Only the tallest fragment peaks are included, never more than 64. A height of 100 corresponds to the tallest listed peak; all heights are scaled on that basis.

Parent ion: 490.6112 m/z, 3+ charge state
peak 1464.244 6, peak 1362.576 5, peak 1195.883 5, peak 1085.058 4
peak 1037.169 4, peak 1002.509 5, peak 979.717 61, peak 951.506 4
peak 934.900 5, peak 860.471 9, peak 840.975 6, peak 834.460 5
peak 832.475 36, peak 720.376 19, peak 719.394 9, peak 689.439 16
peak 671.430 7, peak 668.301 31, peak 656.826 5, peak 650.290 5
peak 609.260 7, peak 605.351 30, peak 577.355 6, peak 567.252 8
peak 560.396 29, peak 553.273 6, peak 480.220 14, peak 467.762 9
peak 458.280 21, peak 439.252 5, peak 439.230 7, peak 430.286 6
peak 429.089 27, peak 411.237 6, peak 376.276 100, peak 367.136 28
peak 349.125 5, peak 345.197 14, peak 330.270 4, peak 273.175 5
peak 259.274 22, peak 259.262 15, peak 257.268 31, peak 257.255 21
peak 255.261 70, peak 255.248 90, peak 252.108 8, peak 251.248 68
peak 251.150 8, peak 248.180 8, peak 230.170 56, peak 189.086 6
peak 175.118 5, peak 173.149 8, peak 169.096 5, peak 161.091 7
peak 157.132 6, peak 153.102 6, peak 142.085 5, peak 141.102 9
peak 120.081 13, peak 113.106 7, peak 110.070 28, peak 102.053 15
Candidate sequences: {"TSIHNDIEALK[TMT6plex]": "99%"}
Mass error: +2.0 ppm | Taxon: Cyprinodon variegatus | Stretches of unproven order: T1-S2, I3-H4, A9-L10
Peaks accounted for:
imm E 102.053
imm H 110.070
a2 161.091
b2 189.086
intact tag 230.170
internal-HND 367.136
y1 376.276
a4 411.237
b4 439.230
internal-IHND 480.220
b5 553.273
y3 560.396
b6-H2O 650.290
b6 668.301
y4-H2O 671.430
y4 689.439

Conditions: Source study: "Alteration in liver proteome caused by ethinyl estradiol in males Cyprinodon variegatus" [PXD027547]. This sample is of Cyprinodon variegatus origin. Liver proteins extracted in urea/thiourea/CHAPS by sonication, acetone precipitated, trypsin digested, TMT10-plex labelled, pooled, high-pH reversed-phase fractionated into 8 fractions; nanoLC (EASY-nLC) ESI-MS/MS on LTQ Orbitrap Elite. The proteins had been digested by trypsin. Analysis was carried out on LTQ Orbitrap Elite.